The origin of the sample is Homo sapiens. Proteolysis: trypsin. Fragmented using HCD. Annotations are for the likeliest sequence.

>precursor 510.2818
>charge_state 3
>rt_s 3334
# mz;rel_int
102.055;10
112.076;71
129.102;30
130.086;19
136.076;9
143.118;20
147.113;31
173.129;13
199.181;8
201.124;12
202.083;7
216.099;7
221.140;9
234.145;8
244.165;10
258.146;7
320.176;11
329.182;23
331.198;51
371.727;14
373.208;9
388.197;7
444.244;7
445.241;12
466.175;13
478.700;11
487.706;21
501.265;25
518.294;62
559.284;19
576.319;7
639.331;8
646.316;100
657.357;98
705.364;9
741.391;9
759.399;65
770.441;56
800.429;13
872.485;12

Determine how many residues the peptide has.
14 residues long.

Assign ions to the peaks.
147.113 = y1 | 234.145 = y2 | 331.198 = y3 | 445.241 = y4 | 559.284 = y5 | 646.316 = y6 | 759.399 = y7 | 872.485 = y8 | 657.357 = b6 | 329.182 = b6^2 | 770.441 = b7 | 129.102 = y1-H2O | 130.086 = y1-NH3 | 741.391 = y7-H2O | 320.176 = b6-H2O^2 | 244.165 = a2 | 373.208 = a3 | 173.129 = int LS-CO | 201.124 = int LS | 202.083 = int SN | 258.146 = int KE | 102.055 = imm E

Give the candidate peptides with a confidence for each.
[Acetyl]-TKEAGKILSNNPSK (0.99)

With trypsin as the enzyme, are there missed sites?
2: after K2 and K6.

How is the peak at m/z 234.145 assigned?
The identity of the m/z 234.145 peak is y2: the last 2 residues (SK), charge 1+.

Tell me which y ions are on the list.
y1, y2, y3, y4, y5, y6, y7 and y8.